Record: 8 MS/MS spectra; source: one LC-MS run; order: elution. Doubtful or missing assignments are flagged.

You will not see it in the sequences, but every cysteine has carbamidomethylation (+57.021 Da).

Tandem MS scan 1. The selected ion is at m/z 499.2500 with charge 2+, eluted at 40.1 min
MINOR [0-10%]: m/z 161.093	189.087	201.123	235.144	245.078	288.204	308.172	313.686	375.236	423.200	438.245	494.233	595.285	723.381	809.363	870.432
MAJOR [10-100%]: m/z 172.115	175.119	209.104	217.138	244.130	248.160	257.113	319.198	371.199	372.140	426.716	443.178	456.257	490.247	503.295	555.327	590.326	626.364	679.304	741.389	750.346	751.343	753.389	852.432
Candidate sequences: not identified

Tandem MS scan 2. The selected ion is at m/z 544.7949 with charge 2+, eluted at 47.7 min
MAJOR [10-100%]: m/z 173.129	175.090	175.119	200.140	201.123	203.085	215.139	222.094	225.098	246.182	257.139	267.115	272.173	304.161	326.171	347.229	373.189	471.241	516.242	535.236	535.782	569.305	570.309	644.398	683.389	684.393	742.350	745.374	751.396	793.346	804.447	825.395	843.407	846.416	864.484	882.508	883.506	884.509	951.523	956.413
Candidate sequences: unidentified

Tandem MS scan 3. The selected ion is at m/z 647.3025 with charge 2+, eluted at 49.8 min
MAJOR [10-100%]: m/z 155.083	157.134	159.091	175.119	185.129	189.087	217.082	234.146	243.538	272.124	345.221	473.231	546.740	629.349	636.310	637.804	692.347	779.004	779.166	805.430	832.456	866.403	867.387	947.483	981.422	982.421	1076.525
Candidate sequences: not identified

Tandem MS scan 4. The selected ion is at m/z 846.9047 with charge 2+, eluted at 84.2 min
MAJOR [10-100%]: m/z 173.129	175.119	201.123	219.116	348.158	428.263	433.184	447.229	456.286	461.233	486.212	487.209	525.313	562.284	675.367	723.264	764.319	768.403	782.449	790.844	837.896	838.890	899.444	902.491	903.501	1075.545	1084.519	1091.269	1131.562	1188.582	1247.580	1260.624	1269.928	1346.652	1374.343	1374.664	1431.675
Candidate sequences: unidentified

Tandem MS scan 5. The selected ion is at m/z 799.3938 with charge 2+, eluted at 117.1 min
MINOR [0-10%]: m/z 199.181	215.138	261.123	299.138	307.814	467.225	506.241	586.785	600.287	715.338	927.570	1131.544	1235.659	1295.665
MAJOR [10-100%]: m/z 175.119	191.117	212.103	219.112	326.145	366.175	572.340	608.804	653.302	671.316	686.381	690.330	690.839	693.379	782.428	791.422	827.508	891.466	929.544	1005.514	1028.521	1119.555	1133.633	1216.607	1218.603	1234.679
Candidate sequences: no confident match

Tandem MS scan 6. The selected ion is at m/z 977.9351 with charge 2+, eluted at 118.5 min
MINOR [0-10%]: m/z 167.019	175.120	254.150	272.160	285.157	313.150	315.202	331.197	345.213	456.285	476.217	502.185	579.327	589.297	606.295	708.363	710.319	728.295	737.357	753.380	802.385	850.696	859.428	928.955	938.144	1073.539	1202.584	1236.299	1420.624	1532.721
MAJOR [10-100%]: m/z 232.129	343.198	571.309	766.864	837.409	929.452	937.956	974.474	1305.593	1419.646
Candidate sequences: no reliable match

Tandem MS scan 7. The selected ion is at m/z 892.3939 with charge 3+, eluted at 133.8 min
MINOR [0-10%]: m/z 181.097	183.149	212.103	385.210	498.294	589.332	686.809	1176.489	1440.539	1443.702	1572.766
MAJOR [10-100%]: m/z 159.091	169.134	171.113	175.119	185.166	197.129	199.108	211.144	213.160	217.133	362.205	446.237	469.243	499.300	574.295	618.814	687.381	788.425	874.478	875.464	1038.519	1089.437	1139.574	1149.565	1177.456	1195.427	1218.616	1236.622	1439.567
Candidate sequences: not identified

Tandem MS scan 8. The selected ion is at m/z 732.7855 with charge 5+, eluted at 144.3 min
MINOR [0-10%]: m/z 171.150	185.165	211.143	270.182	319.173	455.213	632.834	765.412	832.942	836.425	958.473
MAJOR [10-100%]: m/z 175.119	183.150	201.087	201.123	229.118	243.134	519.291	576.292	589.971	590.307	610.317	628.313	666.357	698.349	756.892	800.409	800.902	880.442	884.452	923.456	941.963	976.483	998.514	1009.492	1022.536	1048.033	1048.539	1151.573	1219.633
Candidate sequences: no reliable match

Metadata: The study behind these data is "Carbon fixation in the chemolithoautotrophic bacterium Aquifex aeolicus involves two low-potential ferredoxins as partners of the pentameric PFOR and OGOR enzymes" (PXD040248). Species sampled: Aquifex aeolicus. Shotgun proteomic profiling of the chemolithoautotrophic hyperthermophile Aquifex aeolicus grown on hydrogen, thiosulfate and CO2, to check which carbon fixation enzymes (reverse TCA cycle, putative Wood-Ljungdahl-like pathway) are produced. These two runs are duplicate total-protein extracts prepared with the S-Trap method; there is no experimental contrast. Cells lysed, total soluble and membrane proteins solubilised in 5% SDS, trypsin digested on S-Trap micro columns; nano-LC C18 (EASY-spray) on Q Exactive Plus, top-10 data-dependent acquisition, Proteome Discoverer/Sequest search. Recorded for this sample: strain: VF5; material: cells; medium: SME mineral medium with thiosulfate under H2/CO2; time: late exponential phase; extract: total protein extract (5% SDS), S-Trap digestion. Protein cleavage by trypsin. Fragmentation was carried out by HCD.